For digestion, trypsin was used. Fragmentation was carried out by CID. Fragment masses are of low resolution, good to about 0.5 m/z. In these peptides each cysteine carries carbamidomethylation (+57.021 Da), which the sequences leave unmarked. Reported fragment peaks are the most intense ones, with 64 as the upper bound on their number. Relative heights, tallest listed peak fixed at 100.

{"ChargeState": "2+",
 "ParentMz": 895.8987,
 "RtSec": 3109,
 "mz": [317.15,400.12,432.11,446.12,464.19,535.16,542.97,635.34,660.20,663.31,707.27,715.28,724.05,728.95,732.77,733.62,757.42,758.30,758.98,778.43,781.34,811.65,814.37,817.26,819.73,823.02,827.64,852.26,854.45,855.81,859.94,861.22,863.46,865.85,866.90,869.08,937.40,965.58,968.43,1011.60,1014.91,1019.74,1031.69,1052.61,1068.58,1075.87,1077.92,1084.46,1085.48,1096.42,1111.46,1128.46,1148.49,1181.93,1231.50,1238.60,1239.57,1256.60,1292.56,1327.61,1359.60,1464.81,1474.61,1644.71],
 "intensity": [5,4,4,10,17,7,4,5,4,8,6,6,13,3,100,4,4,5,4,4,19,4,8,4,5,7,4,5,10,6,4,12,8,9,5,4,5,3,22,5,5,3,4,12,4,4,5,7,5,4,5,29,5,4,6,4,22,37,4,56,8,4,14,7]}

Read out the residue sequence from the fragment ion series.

For precursor m/z 895.8987 and charge 2+: neutral mass 1789.783 Da.

Series: y; read from: C-terminus; start: water plus a proton (19.018):
y? 317.15: +298.13 = a gap that this step does not resolve
y? 432.11: +114.96 = D
y? 707.27: +275.16 = a gap that could be C(+57.02) + D, or F + K/Q, or K/Q + M(+15.99)
y? 854.45: +147.18 = F
y? 968.43: +113.98 = N
y? 1128.46: +160.03 = C(+57.02)
y? 1256.60: +128.14 = K/Q
y? 1327.61: +71.01 = A
y? 1464.81: +137.20 = H
MH+ minus the last y ion: 325.98 = possibly Y + Y

Series: b; read from: N-terminus; start: a proton (1.007):
b? 464.19: +463.18 = a gap that this step does not resolve
b? 535.16: +70.97 = A
b? 663.31: +128.15 = K/Q
b? 937.40: +274.09 = a gap that could be C(+57.02) + N, or H + H
b? 1084.46: +147.06 = F
b? 1231.50: +147.04 = F
b? 1359.60: +128.10 = K/Q
b? 1474.61: +115.01 = D
b? 1644.71: +170.10 = a gap that could be A + V, or G + L/I
From the final b ion to the whole peptide (MH+ minus water): 128.07 = K/Q

What the steps support is [325.98]HA(K/Q)CNFF(K/Q)D[170.10](K/Q); they leave the rest open.

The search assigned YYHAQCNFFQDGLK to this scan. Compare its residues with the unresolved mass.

325.98: YY, 326.127 by calculation
170.10: GL, 170.106 by calculation
Calculated mass 1789.788 Da; observed 1789.783 Da.

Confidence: confident, 99%
Fragment matches: 317.15: y3; 432.11: y4; 446.12: b3-H2O; 464.19: b3; 535.16: b4; 635.34: a5; 663.31: b5; 707.27: y6; 724.05: y12-H2O(2+); 732.77: y12(2+); 814.37: y13(2+); 854.45: y7; 937.40: b7; 968.43: y8; 1084.46: b8; 1085.48: b8 isotope; 1111.46: y9-NH3; 1128.46: y9; 1231.50: b9; 1238.60: y10-H2O; 1239.57: y10-NH3; 1256.60: y10; 1327.61: y11; 1359.60: b10; 1464.81: y12; 1474.61: b11; 1644.71: b13